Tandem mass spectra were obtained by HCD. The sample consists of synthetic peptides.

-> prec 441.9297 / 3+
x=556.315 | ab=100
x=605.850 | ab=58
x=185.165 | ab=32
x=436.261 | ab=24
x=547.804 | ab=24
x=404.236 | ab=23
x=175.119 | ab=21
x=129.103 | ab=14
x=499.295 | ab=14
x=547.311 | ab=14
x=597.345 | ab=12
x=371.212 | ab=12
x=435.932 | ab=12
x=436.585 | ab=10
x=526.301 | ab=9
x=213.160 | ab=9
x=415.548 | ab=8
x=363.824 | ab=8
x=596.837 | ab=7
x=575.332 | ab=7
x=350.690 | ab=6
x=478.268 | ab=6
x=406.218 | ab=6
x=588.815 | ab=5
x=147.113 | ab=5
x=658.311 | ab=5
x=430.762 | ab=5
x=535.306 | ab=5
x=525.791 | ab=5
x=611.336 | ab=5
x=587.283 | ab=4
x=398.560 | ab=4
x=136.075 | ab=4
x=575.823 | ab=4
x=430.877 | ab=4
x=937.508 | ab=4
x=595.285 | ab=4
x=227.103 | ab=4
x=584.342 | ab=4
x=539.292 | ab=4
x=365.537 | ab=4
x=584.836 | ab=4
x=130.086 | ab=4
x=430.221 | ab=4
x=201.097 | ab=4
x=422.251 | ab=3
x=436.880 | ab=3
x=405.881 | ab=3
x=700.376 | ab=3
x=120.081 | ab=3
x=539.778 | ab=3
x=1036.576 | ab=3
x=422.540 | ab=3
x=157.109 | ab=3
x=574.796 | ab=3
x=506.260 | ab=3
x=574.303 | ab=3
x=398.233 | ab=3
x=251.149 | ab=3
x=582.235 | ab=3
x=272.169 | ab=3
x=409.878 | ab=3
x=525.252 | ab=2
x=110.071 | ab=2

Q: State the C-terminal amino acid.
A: Arginine, i.e. R.

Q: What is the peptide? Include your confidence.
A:
  IVNHYLRPRR: very strong, 99%

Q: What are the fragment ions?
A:
110.07,imm. H
136.08,imm. Y
157.11,y1-18
175.12,y1
185.17,a2
213.16,b2
371.21,y8^3
404.24,y9^3
422.25,y6-17^2
430.76,y6^2
435.93,prec-18^3
499.30,y7^2
547.80,y8-17^2
556.32,y8^2
575.33,b9^2
605.85,y9^2